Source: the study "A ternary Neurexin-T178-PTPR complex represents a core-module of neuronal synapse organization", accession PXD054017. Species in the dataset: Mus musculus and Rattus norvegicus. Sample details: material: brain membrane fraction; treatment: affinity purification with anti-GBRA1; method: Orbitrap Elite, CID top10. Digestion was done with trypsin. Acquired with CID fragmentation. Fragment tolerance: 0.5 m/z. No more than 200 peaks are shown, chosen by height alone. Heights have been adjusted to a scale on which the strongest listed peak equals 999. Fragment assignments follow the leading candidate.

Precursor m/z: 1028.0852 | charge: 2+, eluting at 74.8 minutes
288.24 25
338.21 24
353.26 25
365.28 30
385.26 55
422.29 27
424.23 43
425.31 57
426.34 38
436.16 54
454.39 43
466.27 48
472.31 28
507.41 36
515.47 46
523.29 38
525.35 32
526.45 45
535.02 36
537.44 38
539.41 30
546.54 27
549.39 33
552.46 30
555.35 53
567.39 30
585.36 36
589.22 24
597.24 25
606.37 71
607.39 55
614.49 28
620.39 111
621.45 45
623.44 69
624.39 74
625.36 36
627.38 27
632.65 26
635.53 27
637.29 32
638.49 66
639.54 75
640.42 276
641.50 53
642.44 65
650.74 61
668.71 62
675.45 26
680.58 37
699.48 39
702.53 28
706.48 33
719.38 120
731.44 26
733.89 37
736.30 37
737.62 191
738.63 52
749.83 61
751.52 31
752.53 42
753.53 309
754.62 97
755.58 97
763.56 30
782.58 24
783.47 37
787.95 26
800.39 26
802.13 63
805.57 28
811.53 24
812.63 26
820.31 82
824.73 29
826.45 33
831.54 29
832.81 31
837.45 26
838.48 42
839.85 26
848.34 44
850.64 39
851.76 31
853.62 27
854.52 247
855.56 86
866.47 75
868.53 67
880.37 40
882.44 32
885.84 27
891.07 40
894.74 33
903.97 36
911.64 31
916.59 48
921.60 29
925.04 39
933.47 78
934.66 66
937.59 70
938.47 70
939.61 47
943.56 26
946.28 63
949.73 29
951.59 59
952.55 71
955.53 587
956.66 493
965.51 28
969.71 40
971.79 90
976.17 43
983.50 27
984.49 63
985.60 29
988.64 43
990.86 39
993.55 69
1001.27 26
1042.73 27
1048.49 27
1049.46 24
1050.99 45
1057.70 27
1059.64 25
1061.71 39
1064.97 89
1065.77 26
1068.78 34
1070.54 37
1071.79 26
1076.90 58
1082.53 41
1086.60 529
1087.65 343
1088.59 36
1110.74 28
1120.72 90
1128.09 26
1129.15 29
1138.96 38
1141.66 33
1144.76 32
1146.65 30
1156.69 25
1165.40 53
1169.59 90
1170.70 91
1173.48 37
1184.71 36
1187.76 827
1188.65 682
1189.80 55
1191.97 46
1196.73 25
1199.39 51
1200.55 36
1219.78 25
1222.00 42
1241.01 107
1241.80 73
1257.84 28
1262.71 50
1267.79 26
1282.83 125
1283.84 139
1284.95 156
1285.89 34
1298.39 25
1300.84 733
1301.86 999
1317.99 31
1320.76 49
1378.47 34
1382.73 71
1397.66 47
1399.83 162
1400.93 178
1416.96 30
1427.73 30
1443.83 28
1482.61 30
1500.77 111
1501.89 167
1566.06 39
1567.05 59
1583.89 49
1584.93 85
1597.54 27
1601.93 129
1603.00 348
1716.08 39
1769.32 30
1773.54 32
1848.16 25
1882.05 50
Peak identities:
  288.24 y2
  425.31 y3
  454.39 b5
  526.45 y4
  537.44 b6-H2O
  555.35 b6
  638.49 b7-H2O
  640.42 y5
  641.50 y5 13C
  737.62 b8-H2O
  738.63 b8-H2O 13C
  753.53 y6
  754.62 y6 13C
  755.58 b8
  850.64 b9-H2O
  854.52 y7
  855.56 y7 13C
  868.53 b9
  937.59 y8-H2O
  955.53 y8
  1086.60 y9
  1087.65 y9 13C
  1169.59 y10-H2O
  1170.70 y10-NH3
  1187.76 y10
  1188.65 y10 13C
  1282.83 y11-H2O
  1300.84 y11
  1399.83 y12
  1400.93 y12 13C
  1500.77 y13
  1501.89 a15
  1583.89 y14-H2O
  1584.93 y14-NH3
  1601.93 y14
  1603.00 a16
First choice: VALGITTVLTMTTINTHLR
Est. probability: 99%
Modifications: none
Formula: C90H159N25O27S
Precursor mass error: +0.0 ppm
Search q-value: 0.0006
Residues the ladder does not order: V1-I5, L18-R19